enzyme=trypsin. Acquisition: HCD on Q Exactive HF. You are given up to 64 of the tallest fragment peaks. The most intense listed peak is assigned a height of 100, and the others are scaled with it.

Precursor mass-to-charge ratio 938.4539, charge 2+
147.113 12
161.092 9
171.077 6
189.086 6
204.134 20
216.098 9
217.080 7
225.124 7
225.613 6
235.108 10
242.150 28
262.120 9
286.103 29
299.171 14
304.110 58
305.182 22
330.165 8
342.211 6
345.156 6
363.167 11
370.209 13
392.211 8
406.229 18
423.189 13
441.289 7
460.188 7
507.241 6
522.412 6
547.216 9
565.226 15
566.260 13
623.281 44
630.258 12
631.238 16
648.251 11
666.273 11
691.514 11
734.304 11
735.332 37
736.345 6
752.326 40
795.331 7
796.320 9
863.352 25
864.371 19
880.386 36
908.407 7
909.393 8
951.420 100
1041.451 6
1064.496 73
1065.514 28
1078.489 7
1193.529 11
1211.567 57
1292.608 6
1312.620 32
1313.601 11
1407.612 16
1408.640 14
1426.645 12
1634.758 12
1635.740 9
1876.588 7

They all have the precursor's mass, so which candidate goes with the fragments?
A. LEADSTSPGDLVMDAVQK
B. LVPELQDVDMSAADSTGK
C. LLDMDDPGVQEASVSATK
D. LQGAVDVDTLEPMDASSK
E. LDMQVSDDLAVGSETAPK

D fits best.

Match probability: 99%
Peak identities:
147.113  y1
225.124  b2-NH3
242.150  b2
299.171  b3
342.211  a4
370.209  b4
392.211  y4
507.241  y5
735.332  y7
864.371  y8
1078.489  y10
1193.529  y11
1292.608  y12
1407.612  y13
1634.758  y16
Apparently also in the isolation window: TSDFNTFLAQEGC[Carbamidomethyl]TTGK, 2+, precursor 938.92. Ions: b2 189.086, y2 204.134, y3 305.182, y4 406.229, b5 565.226, y5 566.260, y6 623.281, b6 666.273, y7 752.326, y8 880.386, y9 951.420, y10 1064.496, y11 1211.567, y12 1312.620